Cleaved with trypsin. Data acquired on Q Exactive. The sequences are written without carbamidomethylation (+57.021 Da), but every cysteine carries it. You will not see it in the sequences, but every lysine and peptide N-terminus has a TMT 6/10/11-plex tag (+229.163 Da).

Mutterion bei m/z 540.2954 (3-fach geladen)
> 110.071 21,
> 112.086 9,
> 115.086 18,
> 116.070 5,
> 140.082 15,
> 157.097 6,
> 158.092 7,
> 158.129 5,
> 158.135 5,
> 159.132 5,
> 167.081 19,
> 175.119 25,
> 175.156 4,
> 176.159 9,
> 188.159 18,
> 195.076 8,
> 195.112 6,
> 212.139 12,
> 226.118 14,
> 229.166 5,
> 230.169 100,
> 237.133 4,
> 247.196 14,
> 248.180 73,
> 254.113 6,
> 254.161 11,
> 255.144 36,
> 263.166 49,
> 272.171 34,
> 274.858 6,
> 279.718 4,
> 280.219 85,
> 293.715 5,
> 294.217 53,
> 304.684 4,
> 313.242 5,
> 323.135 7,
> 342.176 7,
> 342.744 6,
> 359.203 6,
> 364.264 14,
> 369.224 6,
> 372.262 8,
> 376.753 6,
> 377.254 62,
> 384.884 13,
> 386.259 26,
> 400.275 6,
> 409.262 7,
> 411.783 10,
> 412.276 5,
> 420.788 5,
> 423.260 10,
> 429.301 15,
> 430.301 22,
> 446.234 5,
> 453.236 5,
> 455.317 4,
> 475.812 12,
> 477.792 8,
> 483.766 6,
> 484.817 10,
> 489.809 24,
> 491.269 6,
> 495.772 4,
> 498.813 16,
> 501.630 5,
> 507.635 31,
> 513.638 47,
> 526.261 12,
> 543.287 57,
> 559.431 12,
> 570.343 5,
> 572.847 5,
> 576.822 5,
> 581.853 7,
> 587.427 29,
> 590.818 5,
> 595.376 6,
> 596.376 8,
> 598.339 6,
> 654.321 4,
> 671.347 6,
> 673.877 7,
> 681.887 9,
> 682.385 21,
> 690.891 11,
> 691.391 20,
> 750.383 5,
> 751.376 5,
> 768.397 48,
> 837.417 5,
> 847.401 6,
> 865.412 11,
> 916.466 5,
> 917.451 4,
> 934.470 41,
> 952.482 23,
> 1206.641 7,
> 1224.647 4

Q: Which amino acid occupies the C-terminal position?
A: Arginine, written R.

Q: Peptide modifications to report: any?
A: Yes. What should be reported: phosphorylation on S3.

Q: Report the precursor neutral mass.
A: The neutral mass is 1617.864 Da, from (m/z − 1.00728) × 3.

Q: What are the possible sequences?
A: KPS(+79.97)PQPSSPR
Confidence: very high

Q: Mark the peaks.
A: 175.119 = y1, 272.171 = y2, 359.203 = y3, 446.234 = y4, 543.287 = y5, 671.347 = y6, 768.397 = y7, 587.427 = b1, 294.217 = b1++, 342.744 = b2++, 158.092 = y1-NH3, 254.161 = y2-H2O, 255.144 = y2-NH3, 342.176 = y3-NH3, 526.261 = y5-NH3, 654.321 = y6-NH3, 750.383 = y7-H2O, 751.376 = y7-NH3, 837.417 = y8-H3PO4, 934.470 = y9-H3PO4, 377.254 = b3-H3PO4++, 489.809 = b5-H3PO4++, 581.853 = b7-H3PO4++, 559.431 = a1, 507.635 = prec-H3PO4+++, 112.086 = imm(R-NH3), 230.169 = intact tag

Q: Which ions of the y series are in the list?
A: y1, y2, y3, y4, y5, y6 and y7.

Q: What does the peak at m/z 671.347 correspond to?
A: The peak at m/z 671.347 is the ion y6, which here means the last 6 residues (QPSSPR), charge 1+.

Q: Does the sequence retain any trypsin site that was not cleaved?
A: No missed sites.

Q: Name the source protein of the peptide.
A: Cyclin-K (CCNK, O75909), residues 322 to 331.